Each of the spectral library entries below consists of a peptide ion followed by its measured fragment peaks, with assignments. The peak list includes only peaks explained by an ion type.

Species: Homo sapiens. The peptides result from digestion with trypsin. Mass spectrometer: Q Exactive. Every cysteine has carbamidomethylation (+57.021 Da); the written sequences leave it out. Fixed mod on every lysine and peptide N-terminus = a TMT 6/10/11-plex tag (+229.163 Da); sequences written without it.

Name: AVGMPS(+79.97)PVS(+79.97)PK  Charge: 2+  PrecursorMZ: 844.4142
1) 230.1697; 999 cleaved tag
2) 273.2117; 223 a1
3) 301.2067; 490 b1
4) 372.2799; 124 a2
5) 376.2748; 318 y1
6) 400.2749; 252 b2
7) 457.2962; 558 b3
8) 473.3276; 643 y2
9) 542.3492; 169 y3-H3PO4
10) 560.3406; 302 a4
11) 588.3367; 550 b4
12) 641.4205; 60 y4-H3PO4
13) 738.4695; 253 y5-H3PO4
14) 754.4096; 203 b6-H3PO4
Assignment confidence: 90%